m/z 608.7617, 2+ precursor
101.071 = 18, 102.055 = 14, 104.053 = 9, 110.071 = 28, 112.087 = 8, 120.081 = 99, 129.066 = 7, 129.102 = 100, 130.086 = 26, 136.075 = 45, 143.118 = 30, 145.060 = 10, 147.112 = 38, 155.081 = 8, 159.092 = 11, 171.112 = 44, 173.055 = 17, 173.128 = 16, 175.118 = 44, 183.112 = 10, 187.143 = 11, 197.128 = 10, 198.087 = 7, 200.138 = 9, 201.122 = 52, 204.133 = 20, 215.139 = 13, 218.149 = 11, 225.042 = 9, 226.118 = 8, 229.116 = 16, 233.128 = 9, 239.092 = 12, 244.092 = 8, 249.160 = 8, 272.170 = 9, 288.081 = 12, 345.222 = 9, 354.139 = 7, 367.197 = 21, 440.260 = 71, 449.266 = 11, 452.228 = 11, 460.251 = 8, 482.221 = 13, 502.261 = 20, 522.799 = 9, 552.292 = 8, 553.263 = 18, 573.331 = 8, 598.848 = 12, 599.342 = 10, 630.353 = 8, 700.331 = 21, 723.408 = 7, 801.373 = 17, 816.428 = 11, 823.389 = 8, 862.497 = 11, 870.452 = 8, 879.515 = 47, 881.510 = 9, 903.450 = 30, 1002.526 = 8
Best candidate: DGDQTFADYGK
Conf.: almost certain
PTMs: none
Chemical formula: C52H73N13O21
Mass error: +3.7 ppm
Bonds covered: 9 of 10
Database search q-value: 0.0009
Matched peaks: 129.102 is y1-H2O | 120.081 is imm F | 136.075 is imm Y | 147.112 is y1 | 130.086 is y1-NH3 | 367.197 is y3 | 700.331 is y6 | 204.133 is y2 | 101.071 is imm Q | 553.263 is y5 | 173.055 is b2 | 801.373 is y7 | 482.221 is y4 | 288.081 is b3 | 145.060 is a2

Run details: Proteins were digested with trypsin. MS instrument: Q Exactive HF.